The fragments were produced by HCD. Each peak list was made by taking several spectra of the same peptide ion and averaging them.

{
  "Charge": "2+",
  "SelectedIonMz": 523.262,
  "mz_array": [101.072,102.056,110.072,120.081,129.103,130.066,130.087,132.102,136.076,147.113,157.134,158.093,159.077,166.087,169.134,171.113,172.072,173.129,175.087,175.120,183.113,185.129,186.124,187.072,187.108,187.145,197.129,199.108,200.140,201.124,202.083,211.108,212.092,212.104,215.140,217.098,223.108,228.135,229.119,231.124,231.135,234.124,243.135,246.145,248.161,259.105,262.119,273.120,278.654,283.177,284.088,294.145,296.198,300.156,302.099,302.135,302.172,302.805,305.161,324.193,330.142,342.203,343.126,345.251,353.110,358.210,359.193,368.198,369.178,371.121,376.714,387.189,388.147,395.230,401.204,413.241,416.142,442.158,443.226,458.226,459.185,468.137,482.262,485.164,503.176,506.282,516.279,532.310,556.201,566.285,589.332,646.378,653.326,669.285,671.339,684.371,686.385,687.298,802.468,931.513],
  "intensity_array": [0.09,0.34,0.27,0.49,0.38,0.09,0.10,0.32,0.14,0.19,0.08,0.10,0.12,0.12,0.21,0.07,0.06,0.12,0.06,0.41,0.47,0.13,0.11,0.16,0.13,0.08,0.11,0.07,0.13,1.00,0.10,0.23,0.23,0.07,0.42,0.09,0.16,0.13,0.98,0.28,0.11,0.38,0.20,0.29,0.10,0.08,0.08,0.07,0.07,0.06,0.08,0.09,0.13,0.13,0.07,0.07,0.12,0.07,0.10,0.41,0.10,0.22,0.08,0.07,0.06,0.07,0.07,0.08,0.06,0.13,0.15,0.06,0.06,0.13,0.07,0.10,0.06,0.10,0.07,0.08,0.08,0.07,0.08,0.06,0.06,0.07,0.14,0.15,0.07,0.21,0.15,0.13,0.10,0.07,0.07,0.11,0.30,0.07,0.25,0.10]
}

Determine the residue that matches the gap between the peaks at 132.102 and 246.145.
The interval measures 114.043 and matches asparagine (N), residue mass 114.043.

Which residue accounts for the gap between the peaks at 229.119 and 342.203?
Between the peaks lies a gap of 113.084, matching leucine or isoleucine (L/I), for which the residue mass is 113.084.

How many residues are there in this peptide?
Its length is 10 residues.

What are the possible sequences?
{"EVIASNGENL": "99%"}

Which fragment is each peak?
a1 = 102.056 | y1 = 132.102 | a2 = 201.124 | b2-H2O = 211.108 | y2-H2O = 228.135 | b2 = 229.119 | y2 = 246.145 | internal SNG = 259.105 | internal ASN = 273.120 | b3-H2O = 324.193 | internal ASNG = 330.142 | b3 = 342.203 | internal SNGE = 388.147 | b4-H2O = 395.230 | b4 = 413.241 | b5-H2O = 482.262 | b7-H2O = 653.326 | b7 = 671.339 | y7-NH3 = 687.298

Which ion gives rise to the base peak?
m/z 201.124 is assigned as a2, that is, the first 2 residues (EV), charge 1+, minus CO.

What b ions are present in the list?
b2, b3, b4 and b7.